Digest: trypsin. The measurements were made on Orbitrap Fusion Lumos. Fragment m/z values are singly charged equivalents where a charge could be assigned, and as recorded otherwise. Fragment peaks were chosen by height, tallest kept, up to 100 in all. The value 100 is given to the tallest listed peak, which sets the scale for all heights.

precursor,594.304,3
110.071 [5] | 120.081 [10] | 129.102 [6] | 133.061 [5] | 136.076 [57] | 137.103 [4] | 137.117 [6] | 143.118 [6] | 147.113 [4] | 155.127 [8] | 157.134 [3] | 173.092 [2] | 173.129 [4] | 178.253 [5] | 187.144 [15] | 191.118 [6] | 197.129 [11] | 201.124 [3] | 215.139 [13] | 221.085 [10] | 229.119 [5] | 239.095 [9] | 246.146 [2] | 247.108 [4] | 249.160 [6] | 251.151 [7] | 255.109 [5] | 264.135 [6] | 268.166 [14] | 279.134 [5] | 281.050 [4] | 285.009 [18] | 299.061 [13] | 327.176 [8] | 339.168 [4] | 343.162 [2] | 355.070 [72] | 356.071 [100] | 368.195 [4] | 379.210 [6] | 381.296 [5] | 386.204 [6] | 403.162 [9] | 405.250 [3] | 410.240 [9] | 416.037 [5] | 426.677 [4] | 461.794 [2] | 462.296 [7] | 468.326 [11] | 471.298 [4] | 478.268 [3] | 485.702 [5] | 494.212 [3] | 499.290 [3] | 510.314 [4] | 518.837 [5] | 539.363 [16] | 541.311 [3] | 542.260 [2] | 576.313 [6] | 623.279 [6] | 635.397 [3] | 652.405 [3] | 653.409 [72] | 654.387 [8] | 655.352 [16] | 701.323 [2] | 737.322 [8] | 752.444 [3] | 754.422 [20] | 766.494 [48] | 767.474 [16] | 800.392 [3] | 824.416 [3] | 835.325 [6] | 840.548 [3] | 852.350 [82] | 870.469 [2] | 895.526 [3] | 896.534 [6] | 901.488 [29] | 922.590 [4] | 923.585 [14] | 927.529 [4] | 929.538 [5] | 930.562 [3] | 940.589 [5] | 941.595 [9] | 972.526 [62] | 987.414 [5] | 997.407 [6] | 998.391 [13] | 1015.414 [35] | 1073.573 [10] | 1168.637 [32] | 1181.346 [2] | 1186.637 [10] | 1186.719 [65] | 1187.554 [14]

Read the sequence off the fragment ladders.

At charge 3+, a precursor m/z of 594.304 gives a neutral mass of 1779.890 Da.

In the y series, reading runs from the C-terminus and begins at water plus a proton (19.018):
y1 155.127: +136.109 = K(+8.01)
y3 381.296: +226.169 = maybe L/I + L/I
y4 468.326: +87.030 = S
y5 539.363: +71.037 = A
y6 653.409: +114.046 = N
y7 766.494: +113.085 = L/I
Interval from the last y ion to the full peptide (MH+): 1014.40 = residues left unassigned

b series, N-terminal residue first, counted from a proton (1.007):
b2 251.151: +250.144 = a gap, perhaps H + L/I
b3 379.210: +128.059 = Q
b5 623.279: +244.069 = a gap, perhaps D + E, or M(+15.99) + P
b6 737.322: +114.043 = N
b7 852.350: +115.028 = D
b8 1015.414: +163.064 = Y

Together the steps give <gap 250.144>Q<gap 244.069>NDYLNAS<gap 226.169>K(+8), with each open stretch written as its mass. L is written for L/I.

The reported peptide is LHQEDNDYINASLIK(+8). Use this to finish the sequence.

The gap of 250.144 is LH, calculated 250.143.
The gap of 244.069 is ED, calculated 244.070.
The gap of 226.169 is LI, calculated 226.168.
The whole peptide comes to 1779.888 Da, against 1779.890 measured.

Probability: 99%
Identified fragments: y1+ = 155.13; y3+ = 381.30; y4+ = 468.33; y5+ = 539.36; y6+ = 653.41; y7+ = 766.49; b2+ = 251.15; b3+ = 379.21; b5+ = 623.28; b6+ = 737.32; b7+ = 852.35; b7++ = 426.68; b8+ = 1015.41; y1-H2O+ = 137.12; y6-H2O+ = 635.40; b7-NH3+ = 835.33; b8-H2O+ = 997.41; b8-NH3+ = 998.39; a8+ = 987.41; internal INAS = 386.20; imm H = 110.07; imm Y = 136.08